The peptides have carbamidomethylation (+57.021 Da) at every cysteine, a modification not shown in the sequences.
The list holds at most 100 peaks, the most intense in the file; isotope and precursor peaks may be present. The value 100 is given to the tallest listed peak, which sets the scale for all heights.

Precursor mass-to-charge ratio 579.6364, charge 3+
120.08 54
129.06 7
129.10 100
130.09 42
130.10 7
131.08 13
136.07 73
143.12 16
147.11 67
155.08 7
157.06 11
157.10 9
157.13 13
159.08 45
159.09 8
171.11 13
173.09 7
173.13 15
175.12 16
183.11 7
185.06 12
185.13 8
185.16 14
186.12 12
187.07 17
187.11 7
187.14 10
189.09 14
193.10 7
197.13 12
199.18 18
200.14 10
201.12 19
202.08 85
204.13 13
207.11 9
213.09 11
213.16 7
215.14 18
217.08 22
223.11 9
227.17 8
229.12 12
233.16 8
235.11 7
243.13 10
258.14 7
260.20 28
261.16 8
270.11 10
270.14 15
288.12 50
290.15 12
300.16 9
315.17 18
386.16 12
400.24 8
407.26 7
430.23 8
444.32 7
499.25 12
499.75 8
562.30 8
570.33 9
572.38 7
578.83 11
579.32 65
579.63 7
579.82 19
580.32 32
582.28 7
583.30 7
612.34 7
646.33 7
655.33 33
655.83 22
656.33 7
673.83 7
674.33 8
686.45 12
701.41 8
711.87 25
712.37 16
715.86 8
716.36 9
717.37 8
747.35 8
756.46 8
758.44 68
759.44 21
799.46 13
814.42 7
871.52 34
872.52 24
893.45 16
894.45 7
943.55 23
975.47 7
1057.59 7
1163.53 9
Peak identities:
- y1, 147.11
- y2, 260.20
- y3, 407.26
- y3^2+, 204.13
- y4, 570.33
- y7, 893.45
- y10^2+, 583.30
- y12^2+, 655.33
- y13^2+, 711.87
- b2, 202.08
- b3, 315.17
- b8, 716.36
- y1-H2O, 129.10
- y1-NH3, 130.09
- y12-H2O^2+, 646.33
- b2-NH3, 185.06
- precursor^3+, 579.63
- int LGS, 258.14
- imm. F, 120.08
- imm. Y, 136.07
- y1-H2O 13C, 130.10
- y12^2+ 13C, 655.83
- y12^2+ 13C2, 656.33
- y13^2+ 13C, 712.37
- b8 13C, 717.37
- y7 13C, 894.45
Best hit: SNILGSSGKGHEYFLK
Chance of being right: 99%
PTMs: none
Formula: C78H121N21O24
Calculated monoisotopic mass: 1735.8893 Da
Precursor error: -1.1 ppm
Share of listed intensity explained: 40%
Cleavages seen: 10 of 15
Precursor neutral mass: 1735.887 Da

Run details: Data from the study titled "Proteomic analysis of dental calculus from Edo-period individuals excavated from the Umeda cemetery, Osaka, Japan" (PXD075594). Recorded for this sample: organism: Homo sapiens; material: dental calculus (archaeological). The peptides come from proteins digested with trypsin. MS/MS on Q Exactive Plus, fragmentation by HCD.